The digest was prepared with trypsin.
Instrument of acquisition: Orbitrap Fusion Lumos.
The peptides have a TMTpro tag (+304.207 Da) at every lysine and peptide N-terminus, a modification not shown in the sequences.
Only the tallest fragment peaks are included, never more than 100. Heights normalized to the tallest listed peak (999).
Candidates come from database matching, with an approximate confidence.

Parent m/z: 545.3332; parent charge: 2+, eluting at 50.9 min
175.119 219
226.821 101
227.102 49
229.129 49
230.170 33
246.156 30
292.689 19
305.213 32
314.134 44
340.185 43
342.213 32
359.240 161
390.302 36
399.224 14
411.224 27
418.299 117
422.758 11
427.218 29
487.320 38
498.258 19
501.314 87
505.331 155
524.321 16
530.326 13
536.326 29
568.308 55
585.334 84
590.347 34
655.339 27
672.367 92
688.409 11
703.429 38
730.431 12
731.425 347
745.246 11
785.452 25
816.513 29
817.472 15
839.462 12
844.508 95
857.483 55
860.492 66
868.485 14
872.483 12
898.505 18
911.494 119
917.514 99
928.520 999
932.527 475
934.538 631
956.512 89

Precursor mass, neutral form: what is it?
M = (m/z − 1.00728) × 2 = 1088.652 Da.

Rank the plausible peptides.
LSPEIAR
Match confidence: strong
Other possibilities: none found

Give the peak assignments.
- y1, 175.119
- y2-NH3, 229.129
- y2, 246.156
- whole tag, 305.213
- internal SPE, 314.134
- internal PEI, 340.185
- y3-NH3, 342.213
- y3, 359.240
- a1, 390.302
- internal PEIA, 411.224
- b1, 418.299
- internal SPEI, 427.218
- b2-H2O, 487.320
- b2, 505.331
- precursor-H2O++, 536.326
- y5-NH3, 568.308
- y5, 585.334
- y6-NH3, 655.339
- y6, 672.367
- a4, 703.429
- b4, 731.425
- a5, 816.513
- b5, 844.508

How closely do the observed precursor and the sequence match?
Since the calculated m/z is 545.3330, the error works out to +0.4 ppm.

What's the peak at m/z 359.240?
mz=359.240; ion=y3; description=the last 3 residues (IAR), charge 1+

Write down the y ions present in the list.
y1, y2, y3, y5 and y6.